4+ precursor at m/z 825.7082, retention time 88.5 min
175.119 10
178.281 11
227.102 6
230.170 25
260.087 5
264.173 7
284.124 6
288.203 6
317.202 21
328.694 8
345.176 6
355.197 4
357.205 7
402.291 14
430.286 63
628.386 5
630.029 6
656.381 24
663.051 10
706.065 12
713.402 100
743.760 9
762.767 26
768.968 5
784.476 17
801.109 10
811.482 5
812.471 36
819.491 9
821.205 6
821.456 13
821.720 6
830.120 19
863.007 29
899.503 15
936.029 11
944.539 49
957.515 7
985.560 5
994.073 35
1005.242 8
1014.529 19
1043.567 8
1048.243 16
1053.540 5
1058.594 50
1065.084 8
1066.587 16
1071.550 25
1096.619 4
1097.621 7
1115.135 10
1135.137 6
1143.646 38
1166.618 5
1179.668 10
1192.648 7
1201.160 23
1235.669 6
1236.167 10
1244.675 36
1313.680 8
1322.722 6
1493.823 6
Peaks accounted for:
y1 +R 175.119
y7 1066.587
y8 +I 1179.668
y9^2+ +K(tmt) 768.968
y10^2+ +T 819.491
y11^2+ +S 863.007
y12^2+ +Y 944.539
y12^3+ 630.029
y13^2+ +V 994.073
y13^3+ 663.051
y14^2+ +E 1058.594
y14^3+ 706.065
y15^2+ +I 1115.135
y15^3+ 743.760
y16^2+ +G 1143.646
y16^3+ 762.767
y17^2+ +N(deam) 1201.160
y17^3+ 801.109
y18^2+ +S 1244.675
y18^3+ 830.120
y20^2+ +GV 1322.722
y22^3+ +PE 957.515
b1 +(tmt)-S 317.202
b2 +L 430.286
b4 +PE 656.381
b5 +G 713.402
b6 +V 812.471
b7 +S 899.503
b8 +N(deam) 1014.529
b9 +G 1071.550
b11 +IE 1313.680
y12-17^2+ 936.029
y13-17^2+ 985.560
y16-17^2+ 1135.137
y17-17^2+ 1192.648
y18-18^2+ 1235.669
y18-17^2+ 1236.167
b9-18 1053.540
b10-18 1166.618
a2 402.291
a4 628.386
a6 784.476
precursor-18^4+ 821.205
precursor-17^4+ 821.456
int PE 227.102
int SN(deam)G 260.087
int PEG 284.124
tag ion 230.170
ID: (tmt)-SLPEGVSN(deam)GIEVYSTK(tmt)ISC(cam)K(tmt)VTSR 0.99
Mods: a TMT 6/10/11-plex tag on the N-terminus, deamidation on N8, a TMT 6/10/11-plex tag on K16, carbamidomethylation on C19 and a TMT 6/10/11-plex tag on K20; Calculated mass: 3298.8051 Da; Error: -0.4 ppm; Explained intensity: 88%; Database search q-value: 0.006; Protein match: Inter-alpha-trypsin inhibitor heavy chain H3 (ITIH3, A0A8P0SJ97); Residues: 34-57; Stretches of unproven order: P3-E4, S18-S23

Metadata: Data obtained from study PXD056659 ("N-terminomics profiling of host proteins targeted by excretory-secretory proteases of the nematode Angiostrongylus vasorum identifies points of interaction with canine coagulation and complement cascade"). Organisms in this study: Canis lupus familiaris and Angiostrongylus vasorum. Protein cleavage by trypsin. Acquired on Orbitrap Fusion Lumos with HCD.